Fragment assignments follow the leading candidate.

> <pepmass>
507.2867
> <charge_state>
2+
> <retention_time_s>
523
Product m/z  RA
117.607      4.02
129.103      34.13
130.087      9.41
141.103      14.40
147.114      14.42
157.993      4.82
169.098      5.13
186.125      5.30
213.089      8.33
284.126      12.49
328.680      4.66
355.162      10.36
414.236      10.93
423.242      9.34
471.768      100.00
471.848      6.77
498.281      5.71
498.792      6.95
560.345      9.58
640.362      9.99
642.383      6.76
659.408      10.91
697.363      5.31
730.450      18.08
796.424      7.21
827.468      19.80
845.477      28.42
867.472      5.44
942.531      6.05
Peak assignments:
- y9++, 471.768
- y1-H2O+, 129.103
- y8+, 845.477
- y8-H2O+, 827.468
- y7+, 730.450
- y1+, 147.114
- a2+, 141.103
- b3+, 284.126
- y4-H2O+, 414.236
- y6+, 659.408
- b4+, 355.162
- y5+, 560.345
- y1-NH3+, 130.087
- y8++, 423.242
- internal PD, 213.089
- b8+, 796.424
- y6-NH3+, 642.383
- y9+, 942.531
- parent-H2O++, 498.281
- b9+, 867.472
- b7+, 697.363
- b2+, 169.098
Assignment: APDAVKDVAK
Estimated probability: 0.99
PTMs: none
Precursor neutral mass: 1012.559 Da

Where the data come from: Sampled organism(s): Desulfofundulus sp. TPOSR. The sample: strain: TPOSR (DSM 110707); genome: GCF_011393055.1; material: cells; treatment: methanol (20 mM) as electron donor; time: mid-exponential phase. The peptides come from proteins digested with trypsin. MS instrument: Orbitrap Exploris 480 | fragmentation: HCD.